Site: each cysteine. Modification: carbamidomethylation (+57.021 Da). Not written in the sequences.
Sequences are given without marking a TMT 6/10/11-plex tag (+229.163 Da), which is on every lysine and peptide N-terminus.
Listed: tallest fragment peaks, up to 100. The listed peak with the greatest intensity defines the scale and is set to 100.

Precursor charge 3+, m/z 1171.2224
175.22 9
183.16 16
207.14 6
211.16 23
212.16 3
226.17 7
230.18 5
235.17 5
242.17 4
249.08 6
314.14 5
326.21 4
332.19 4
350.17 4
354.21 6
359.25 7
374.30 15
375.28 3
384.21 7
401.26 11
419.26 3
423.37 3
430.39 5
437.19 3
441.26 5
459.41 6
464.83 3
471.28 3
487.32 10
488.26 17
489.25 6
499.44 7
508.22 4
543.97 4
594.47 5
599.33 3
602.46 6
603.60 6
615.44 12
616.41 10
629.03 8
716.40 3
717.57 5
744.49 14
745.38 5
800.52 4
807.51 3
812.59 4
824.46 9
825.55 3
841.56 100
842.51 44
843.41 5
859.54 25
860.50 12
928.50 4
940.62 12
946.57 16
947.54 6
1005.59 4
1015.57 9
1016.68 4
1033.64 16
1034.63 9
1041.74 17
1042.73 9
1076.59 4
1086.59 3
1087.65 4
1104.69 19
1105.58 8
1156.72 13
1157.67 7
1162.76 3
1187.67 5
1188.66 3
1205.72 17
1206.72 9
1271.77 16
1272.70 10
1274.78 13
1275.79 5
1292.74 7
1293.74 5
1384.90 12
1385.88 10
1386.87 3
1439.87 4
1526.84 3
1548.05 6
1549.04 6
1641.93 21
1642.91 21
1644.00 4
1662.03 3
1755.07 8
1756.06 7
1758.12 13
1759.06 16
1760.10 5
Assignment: EQQEDSSATSFSDLPLYLDDTVPQQSPER (very strong, 99%)
Mods: only the fixed ones | Elemental formula: C147[13C]4H232N37[15N]O58 | Precursor error: -0.7 ppm | Matched intensity: 68% | Cleavages seen: 21 of 28 | Species: Homo sapiens | Measured neutral mass: 3510.645 Da | Residues whose order the peaks leave open: E4-D5, F11-S12, P15-L18, P23-Q24, P27-E28
Assignments:
841.56,y7+
842.51,y7+ 13C
859.54,b5+
1642.91,b13+ 13C
1641.93,b13+
1104.69,b8+
488.26,y4+
1041.74,y9+
1205.72,b9+
1759.06,y15+ 13C
946.57,b6+
1033.64,b7+
1271.77,y11+
744.49,y6+ or b4+
1758.12,y15+
1156.72,y10+
1274.78,b10-H2O+ or y23-H2O++
615.44,b3+
940.62,y8+
860.50,b5+ 13C
401.26,y3+
616.41,y5+
1272.70,y11+ 13C
487.32,b2+
1034.63,b7+ 13C
1042.73,y9+ 13C
175.22,y1+
824.46,y7-NH3+
1206.72,b9+ 13C
1015.57,b7-H2O+
1755.07,b14+
1105.58,b8+ 13C
359.25,b1+
1756.06,b14+ 13C
1292.74,b10+
1157.67,y10+ 13C
459.41,a2+
947.54,b6+ 13C
489.25,y4+ 13C
1293.74,b10+ 13C
1187.67,b9-H2O+
1005.59,a7+
928.50,b6-H2O+
1087.65,b8-NH3+
1086.59,b8-H2O+
1526.84,b12+
825.55,y7-NH3+ 13C

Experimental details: The sample originates from Homo sapiens. Cleavage enzyme: trypsin. The measurements used Orbitrap Fusion as the mass spectrometer and HCD for fragmentation. Fragment m/z values are accurate only to about 0.5.